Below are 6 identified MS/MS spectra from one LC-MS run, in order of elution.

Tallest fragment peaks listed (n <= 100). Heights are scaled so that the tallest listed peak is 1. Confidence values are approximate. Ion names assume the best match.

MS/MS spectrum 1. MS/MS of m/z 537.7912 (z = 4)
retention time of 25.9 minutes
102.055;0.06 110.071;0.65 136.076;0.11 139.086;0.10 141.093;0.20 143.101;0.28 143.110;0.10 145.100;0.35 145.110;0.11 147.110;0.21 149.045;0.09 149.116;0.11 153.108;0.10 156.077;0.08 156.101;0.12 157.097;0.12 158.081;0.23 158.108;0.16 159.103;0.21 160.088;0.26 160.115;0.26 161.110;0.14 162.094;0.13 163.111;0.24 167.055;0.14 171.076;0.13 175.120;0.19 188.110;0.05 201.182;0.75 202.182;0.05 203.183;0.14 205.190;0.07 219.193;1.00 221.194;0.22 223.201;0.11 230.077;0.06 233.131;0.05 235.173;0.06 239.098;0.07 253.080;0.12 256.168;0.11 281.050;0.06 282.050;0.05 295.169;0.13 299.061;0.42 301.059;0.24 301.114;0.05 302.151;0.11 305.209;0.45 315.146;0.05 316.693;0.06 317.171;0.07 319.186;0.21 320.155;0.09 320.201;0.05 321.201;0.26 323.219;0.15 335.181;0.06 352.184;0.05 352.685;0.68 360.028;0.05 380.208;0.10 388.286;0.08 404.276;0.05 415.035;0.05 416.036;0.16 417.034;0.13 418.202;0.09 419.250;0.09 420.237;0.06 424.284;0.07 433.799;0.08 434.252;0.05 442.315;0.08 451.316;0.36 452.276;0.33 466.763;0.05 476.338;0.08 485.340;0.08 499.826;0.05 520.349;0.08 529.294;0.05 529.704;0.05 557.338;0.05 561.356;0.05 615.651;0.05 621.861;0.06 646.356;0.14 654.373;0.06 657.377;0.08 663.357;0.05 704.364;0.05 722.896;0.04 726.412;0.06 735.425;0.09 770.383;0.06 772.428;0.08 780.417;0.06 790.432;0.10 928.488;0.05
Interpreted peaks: b3^2 = 352.685 | Imm-H = 110.071 | tag ion = 305.209 | y1 = 451.316 | b1 = 452.276 | b2^2 = 295.169 | b4^2 = 418.202 | y6^2 = 657.377 | y2^2 = 442.315 | y2-17^2 = 433.799 | a1 = 424.284 | y5^2 = 621.861 | Imm-E = 102.055 | y8^2 = 780.417 | y4^2 = 557.338 | y3^2 = 499.826 | b3 = 704.364 | y7^2 = 722.896
Putative IDs:
1) [+304.2054]-FHDMAEDDK[+304.2054]K[+304.2054]	99%

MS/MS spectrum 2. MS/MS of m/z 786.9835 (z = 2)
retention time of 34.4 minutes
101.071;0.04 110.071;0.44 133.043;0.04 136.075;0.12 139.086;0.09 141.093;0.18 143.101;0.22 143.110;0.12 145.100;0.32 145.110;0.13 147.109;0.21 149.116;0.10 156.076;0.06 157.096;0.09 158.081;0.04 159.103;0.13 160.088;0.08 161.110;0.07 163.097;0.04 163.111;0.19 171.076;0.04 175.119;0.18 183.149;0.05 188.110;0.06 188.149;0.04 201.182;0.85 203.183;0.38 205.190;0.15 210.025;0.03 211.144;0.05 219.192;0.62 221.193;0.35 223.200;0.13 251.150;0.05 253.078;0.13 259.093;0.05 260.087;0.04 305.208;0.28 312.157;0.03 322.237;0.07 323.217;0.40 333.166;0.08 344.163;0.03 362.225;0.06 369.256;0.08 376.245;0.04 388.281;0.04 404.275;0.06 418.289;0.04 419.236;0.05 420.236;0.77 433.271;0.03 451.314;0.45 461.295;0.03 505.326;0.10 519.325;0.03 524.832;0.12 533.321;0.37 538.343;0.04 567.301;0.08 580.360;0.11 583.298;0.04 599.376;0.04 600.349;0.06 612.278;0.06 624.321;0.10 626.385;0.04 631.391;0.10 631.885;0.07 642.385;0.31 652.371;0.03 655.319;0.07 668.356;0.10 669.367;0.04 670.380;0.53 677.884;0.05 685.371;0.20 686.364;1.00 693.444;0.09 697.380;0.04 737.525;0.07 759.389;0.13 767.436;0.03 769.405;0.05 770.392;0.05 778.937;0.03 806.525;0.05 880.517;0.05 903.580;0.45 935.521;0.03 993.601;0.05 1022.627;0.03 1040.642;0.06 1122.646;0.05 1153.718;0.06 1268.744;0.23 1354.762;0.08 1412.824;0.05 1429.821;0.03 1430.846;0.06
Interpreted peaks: b1 = 420.236 | b3 = 670.380 | y1 = 451.314 | y5 = 903.580 | Imm-H = 110.071 | b2 = 533.321 | a3 = 642.385 | y2 = 580.360 | a2 = 505.326 | y3 = 693.444 | y7 = 1153.718 | y6 = 1040.642 | b6 = 993.601 | b7 = 1122.646 | y4 = 806.525 | b5 = 880.517 | b4 = 767.436 | y6-18 = 1022.627 | b3-18 = 652.371
Putative IDs:
1) [+304.2054]-DLHPLLEK[+304.2054]	99%

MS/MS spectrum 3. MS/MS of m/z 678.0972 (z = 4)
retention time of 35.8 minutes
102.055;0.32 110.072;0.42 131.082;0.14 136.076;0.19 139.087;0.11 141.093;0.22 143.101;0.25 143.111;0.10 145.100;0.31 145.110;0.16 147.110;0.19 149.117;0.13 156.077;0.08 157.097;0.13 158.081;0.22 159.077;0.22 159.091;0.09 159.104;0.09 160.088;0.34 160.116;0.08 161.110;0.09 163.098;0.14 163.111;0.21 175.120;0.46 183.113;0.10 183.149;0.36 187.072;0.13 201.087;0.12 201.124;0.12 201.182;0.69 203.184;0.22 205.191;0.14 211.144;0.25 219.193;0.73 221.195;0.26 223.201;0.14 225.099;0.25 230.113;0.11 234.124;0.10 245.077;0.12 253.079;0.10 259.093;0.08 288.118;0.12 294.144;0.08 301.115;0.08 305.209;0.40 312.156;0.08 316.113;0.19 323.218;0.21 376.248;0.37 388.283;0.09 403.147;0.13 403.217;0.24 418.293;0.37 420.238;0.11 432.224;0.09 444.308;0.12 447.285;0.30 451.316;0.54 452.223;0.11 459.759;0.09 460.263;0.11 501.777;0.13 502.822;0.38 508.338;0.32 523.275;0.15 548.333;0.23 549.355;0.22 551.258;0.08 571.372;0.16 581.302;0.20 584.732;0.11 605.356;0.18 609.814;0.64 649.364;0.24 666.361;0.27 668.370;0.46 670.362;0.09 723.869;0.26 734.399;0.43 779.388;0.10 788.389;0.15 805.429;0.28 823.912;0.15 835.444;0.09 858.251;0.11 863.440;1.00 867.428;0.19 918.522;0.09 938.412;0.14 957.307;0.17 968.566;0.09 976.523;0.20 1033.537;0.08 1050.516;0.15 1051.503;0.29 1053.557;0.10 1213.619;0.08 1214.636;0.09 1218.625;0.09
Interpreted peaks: b6 = 863.440 | y9^2 = 609.814 | y1 = 451.316 | y3 = 668.370 | b5 = 734.399 | Imm-H = 110.072 | b1 = 376.248 | y2 = 508.338 | Imm-E = 102.055 | b2 = 447.285 | y4 = 805.429 | y10^2 = 666.361 | y11^2 = 723.869 | y4^2 = 403.217 | b3 = 548.333 | b7 = 976.523 | y8^2 = 581.302 | y14^2 = 867.428 | int(GEE) = 316.113 | b4 = 605.356 | y13^2 = 823.912 | y12^2 = 788.389 | int(SAED) = 403.147 | int(TGE) = 288.118 | int(ATG) = 230.113 | y12-18^2 = 779.388 | y5^2 = 459.759 | y5 = 918.522 | a6 = 835.444 | y9 = 1218.625 | y6 = 1033.537 | int(GGAD) = 301.115
Putative IDs:
1) [+304.2054]-AATGEEISAEDLGGADLHC[+57.0215]GK[+304.2054]	99%

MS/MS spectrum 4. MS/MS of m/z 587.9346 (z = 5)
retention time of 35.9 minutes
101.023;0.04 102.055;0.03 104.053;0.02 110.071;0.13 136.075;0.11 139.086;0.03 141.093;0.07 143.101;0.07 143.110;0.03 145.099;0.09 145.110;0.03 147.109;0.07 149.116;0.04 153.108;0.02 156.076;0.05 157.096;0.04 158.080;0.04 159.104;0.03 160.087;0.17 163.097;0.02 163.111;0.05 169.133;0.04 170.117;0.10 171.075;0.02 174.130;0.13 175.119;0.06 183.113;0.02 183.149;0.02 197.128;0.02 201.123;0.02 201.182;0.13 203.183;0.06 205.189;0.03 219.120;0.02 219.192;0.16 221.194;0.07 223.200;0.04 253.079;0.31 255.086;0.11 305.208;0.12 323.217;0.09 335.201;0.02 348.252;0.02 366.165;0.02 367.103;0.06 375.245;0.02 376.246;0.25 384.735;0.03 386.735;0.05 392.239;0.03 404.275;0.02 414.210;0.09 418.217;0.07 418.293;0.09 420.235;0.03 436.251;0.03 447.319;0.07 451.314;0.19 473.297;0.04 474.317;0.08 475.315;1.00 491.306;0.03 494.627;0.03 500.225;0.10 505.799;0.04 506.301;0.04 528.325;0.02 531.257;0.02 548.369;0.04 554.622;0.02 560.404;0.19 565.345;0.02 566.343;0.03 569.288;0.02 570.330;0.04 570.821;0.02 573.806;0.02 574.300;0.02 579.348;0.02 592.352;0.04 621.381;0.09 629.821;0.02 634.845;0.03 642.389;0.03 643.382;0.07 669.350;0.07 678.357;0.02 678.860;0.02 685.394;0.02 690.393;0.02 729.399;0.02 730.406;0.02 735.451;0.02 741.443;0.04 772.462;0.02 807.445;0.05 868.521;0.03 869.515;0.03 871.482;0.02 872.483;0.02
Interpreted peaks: y1 = 451.314 | Imm-H = 110.071 | b1 = 418.293 | b9-18^2 = 669.350 | y6^2 = 643.382 | b6^2+i = 506.301 | y8^2 = 741.443 | b6^2 = 505.799 | b7^2 = 570.330 | Imm-E = 102.055 | y8^3 = 494.627 | b8^2 = 634.845 | b4^2 = 384.735 | b9^2+i = 678.860 | b9^2 = 678.357 | b3^2 = 335.201
Putative IDs:
1) [+304.2054]-LNHVIEEESVPVTEDGK[+304.2054]K[+304.2054]	90%

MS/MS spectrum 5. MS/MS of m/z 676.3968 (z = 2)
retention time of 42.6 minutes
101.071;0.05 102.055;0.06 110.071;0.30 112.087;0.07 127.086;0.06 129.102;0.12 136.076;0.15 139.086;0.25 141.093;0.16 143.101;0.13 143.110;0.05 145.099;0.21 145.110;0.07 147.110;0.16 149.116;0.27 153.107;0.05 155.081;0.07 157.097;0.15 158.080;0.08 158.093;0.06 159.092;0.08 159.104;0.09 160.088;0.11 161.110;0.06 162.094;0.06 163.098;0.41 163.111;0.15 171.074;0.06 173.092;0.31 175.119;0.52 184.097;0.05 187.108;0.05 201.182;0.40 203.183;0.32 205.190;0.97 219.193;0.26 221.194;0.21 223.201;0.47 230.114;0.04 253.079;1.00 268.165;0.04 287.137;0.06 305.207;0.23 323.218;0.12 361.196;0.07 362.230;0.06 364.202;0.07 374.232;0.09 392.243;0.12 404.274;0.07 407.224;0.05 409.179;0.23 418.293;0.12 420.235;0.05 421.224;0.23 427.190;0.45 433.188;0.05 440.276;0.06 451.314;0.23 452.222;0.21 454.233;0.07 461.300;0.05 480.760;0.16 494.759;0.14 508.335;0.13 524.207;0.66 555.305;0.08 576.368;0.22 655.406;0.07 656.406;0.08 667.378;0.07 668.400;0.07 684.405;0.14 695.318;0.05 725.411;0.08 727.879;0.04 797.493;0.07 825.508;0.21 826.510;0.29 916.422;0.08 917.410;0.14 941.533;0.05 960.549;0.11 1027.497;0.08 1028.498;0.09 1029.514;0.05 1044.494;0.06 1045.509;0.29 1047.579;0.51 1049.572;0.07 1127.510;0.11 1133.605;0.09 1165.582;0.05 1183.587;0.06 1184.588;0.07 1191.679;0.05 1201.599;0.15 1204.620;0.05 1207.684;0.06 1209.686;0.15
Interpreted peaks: y1 = 175.119 | Imm-Y = 136.076 | y6 = 684.405 | b1 = 392.243 | y8 = 960.549 | b4 = 725.411 | b2 = 555.305 | b3 = 668.400 | y6-17 = 667.378 | Imm-R-17 = 112.087 | y7 = 797.493 | y1-17 = 158.093 | Imm-E = 102.055 | y2-17 = 287.137
Putative IDs:
1) [+304.2054]-SYLGPLIER	90%

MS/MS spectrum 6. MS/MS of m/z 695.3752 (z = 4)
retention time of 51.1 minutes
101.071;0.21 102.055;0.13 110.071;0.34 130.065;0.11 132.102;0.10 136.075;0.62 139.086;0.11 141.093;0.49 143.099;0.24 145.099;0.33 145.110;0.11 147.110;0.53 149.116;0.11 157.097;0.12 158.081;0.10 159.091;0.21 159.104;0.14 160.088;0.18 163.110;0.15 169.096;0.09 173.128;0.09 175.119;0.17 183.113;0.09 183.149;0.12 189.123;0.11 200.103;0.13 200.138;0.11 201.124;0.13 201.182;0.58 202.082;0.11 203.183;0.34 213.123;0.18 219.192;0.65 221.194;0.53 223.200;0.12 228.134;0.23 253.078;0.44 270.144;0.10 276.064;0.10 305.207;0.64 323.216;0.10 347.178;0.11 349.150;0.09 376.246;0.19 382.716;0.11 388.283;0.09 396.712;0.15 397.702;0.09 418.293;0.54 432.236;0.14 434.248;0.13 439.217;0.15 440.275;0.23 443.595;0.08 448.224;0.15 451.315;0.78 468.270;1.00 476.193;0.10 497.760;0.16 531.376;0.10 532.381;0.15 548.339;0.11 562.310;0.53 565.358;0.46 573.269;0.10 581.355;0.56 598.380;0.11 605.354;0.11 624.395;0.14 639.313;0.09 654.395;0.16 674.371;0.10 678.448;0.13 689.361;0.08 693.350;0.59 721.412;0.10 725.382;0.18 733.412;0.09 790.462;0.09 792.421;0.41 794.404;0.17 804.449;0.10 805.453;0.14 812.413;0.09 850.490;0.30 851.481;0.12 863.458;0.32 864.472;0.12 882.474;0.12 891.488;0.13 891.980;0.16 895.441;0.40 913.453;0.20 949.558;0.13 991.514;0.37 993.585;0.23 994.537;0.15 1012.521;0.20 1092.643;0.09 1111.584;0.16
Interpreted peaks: y1 = 451.315 | Imm-Y = 136.075 | b3 = 562.310 | y2 = 565.358 | b6-18 = 895.441 | y5 = 850.490 | Imm-Q = 101.071 | b7 = 1012.521 | b6 = 913.453 | b1 = 376.246 | b4 = 725.382 | b5-18 = 794.404 | b8 = 1111.584 | y3 = 678.448 | y6 = 949.558 | Imm-E = 102.055 | y2-17 = 548.339 | b5 = 812.413 | int(FSN) = 349.150
Putative IDs:
1) [+304.2054]-AADYSTVVQFSNIEVGDLNK[+304.2054]	99%

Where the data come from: Source organism: Penaeus vannamei. Hepatopancreas protein extraction, iTRAQ labelling of pooled subgroups (3 per group), LC-MS/MS on a Q Exactive HF. Sample details: material: hepatopancreas; treatment: white spot syndrome virus infection; time: 12 h post infection. The proteins had been digested by trypsin. Instrument: Q Exactive HF.